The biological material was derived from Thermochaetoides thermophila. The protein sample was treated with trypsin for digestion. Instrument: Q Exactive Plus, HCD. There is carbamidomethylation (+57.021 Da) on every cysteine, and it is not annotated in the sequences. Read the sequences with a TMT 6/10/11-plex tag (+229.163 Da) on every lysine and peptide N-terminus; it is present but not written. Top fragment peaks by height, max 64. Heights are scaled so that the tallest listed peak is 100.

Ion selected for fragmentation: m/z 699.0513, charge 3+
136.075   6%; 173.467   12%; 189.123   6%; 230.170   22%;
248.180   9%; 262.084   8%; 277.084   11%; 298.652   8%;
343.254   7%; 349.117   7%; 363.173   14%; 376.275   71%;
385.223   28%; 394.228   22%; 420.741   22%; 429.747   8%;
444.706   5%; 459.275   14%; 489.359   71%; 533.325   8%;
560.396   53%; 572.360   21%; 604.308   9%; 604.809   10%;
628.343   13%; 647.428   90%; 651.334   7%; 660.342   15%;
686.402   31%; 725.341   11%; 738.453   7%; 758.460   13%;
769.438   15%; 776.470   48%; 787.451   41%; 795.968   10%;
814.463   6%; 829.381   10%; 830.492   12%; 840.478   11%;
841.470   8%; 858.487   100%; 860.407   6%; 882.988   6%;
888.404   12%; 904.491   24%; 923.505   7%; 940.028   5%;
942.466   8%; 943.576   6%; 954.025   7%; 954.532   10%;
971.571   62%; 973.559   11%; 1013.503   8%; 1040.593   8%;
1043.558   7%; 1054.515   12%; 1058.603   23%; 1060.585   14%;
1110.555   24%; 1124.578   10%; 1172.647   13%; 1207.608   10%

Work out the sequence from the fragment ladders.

The precursor at m/z 699.0513, charge 3+, has a neutral mass of 2094.132 Da.

y series (read from the C-terminus; start 19.018, water plus a proton):
y1 376.275: +357.257 = K(+229.16)
y2 489.359: +113.084 = L/I
y3 560.396: +71.037 = A
y4 647.428: +87.032 = S
y5 776.470: +129.042 = E
y6 923.505: +147.035 = M(+15.99)
y8 1124.578: +201.073 = a gap consistent with N + S
How far from the last y ion to MH+? 970.56 = an unresolved gap

b ions: N-terminus first, starting mass one proton (1.007):
b2 459.275: +458.268 = a gap consistent with Q + T, after taking off the terminal +229.16
b3 572.360: +113.085 = L/I
b4 686.402: +114.042 = N
b5 787.451: +101.049 = T
b6 858.487: +71.036 = A
b7 971.571: +113.084 = L/I
b8 1058.603: +87.032 = S
b9 1172.647: +114.044 = N

These steps get as far as [gap 458.268]LNTALSNM(+15.99)ESALK, leaving the gaps open. L = Leu or Ile.

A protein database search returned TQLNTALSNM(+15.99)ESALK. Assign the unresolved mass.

The gap of 458.268 is (+229.16)-TQ, calculated 458.269.
Total: 2094.140 Da calculated, 2094.132 Da from the precursor.

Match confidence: 0.99
Peaks accounted for: b6+ = 858.49 | y4+ = 647.43 | y2+ = 489.36 | y1+ = 376.28 | b7+ = 971.57 | y3+ = 560.40 | y5+ = 776.47 | b5+ = 787.45 | b4+ = 686.40 | b8+ = 1058.60 | whole tag = 230.17 | b3+ = 572.36 | b5-H2O+ = 769.44 | y8-CH4SO+ = 1060.59 | b2+ = 459.28 | y5-H2O+ = 758.46 | b9+ = 1172.65 | a6+ = 830.49 | int(M(+15.99)E) = 277.08 | b6-H2O+ = 840.48 | y8+ = 1124.58 | b8-H2O+ = 1040.59 | int(NM(+15.99)) = 262.08 | y6+ = 923.51 | int(SNM(+15.99)) = 349.12 | a7+ = 943.58